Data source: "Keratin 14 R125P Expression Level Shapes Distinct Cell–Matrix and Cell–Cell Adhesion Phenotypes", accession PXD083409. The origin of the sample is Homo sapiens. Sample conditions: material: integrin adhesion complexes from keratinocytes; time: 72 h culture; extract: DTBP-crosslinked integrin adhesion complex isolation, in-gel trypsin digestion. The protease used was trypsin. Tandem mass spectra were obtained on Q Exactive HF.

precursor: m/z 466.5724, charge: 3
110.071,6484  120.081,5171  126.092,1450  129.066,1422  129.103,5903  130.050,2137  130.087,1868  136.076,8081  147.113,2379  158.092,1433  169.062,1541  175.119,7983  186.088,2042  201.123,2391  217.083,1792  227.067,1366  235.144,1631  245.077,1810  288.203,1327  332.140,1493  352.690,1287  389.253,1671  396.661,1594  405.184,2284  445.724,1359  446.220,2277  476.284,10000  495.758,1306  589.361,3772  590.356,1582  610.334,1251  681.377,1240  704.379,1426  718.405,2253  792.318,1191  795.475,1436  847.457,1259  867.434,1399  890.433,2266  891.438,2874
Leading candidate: unassigned
Observed mass: 1396.695 Da